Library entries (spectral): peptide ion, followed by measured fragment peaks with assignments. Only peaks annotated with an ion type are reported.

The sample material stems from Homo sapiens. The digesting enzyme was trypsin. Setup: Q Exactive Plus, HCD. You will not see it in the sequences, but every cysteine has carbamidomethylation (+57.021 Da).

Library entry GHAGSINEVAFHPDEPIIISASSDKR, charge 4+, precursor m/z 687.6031
102.055:21 imm E
110.072:60 imm H
120.081:47 imm F
167.093:16 a2
169.097:26 y4^3
173.129:19 int. SI-CO
175.119:53 y1
183.149:19 int. PI-CO
195.088:59 b2
201.124:25 int. SI
211.145:11 int. PI
213.087:13 int. PD
216.097:12 int. AGS
266.126:21 b3
303.214:74 y2
342.128:14 int. PDE
375.693:12 y7^2
592.307:31 y5
663.343:28 y6
750.374:100 y7
766.352:13 b8
781.355:55 b15^2
829.876:14 b16^2
863.459:54 y8
886.423:44 b17^2
942.966:14 b18^2
976.541:17 y9
1220.584:14 b12
Conf.: near certain

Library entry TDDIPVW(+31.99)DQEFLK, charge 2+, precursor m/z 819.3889
120.081:9 imm F
129.103:8 y1-H2O
130.086:4 y1-NH3
147.113:9 y1
169.134:15 int. PV-CO
189.087:6 a2
197.129:8 int. PV
217.082:24 b2
230.114:14 int. QE-CO
244.093:2 int. DQ
258.110:4 int. QE
260.198:3 y2
314.099:6 b3-H2O
332.109:100 b3
373.138:2 int. DQE
407.267:6 y3
415.199:3 int. PVW(+31.99)
417.198:11 a4
445.195:3 b4
530.226:4 int. PVW(+31.99)D
536.304:2 y4
597.295:4 y9^2
647.350:4 y5-NH3
664.368:7 y5
779.397:9 y6
787.331:4 int. PVW(+31.99)DQE
980.450:4 y7-NH3
997.463:7 y7
1096.536:3 y8
1175.565:5 y9-H2O
1193.581:25 y9
Conf.: very likely

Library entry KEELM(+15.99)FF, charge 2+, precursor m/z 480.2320
120.081:100 imm F
166.086:22 y1
240.133:3 b2-H2O
258.146:4 b2
313.155:11 y2
324.155:1 b5^2
369.178:2 b3-H2O
387.188:3 b3
482.261:3 b4-H2O
483.251:2 b4-NH3
500.273:15 b4
583.308:20 b5-CH4SO
647.307:6 b5
730.374:4 b6-CH4SO
766.381:2 a6
794.373:3 b6
Conf.: near certain